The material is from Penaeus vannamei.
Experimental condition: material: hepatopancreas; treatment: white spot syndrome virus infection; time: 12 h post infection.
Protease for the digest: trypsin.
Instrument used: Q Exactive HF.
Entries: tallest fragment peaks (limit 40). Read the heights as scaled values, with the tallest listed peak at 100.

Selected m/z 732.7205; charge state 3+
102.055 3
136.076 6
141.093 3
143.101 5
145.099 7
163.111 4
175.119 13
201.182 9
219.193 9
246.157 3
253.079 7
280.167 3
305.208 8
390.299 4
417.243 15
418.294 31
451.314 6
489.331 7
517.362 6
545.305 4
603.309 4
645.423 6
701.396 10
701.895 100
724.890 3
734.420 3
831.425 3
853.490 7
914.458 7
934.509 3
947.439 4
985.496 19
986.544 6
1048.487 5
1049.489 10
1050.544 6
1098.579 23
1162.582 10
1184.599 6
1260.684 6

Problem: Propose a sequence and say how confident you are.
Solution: [+304.2054]-IVQFQEVTGTEDLGEAR 99%

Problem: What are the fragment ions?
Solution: {"102.055": "immonium E", "175.119": "y1", "246.157": "y2", "390.299": "a1", "418.294": "b1", "517.362": "b2", "545.305": "y5", "645.423": "b3", "947.439": "y9", "1048.487": "y10", "1098.579": "prec^2"}

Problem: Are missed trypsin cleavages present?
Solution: No missed sites.

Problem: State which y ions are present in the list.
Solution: y1, y2, y5, y9 and y10.

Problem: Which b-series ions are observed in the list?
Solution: b1, b2 and b3.

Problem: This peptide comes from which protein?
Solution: Putative FAS-associated factor 2-like (C7M84_010877, A0A423T2Z7), residues 15 to 31.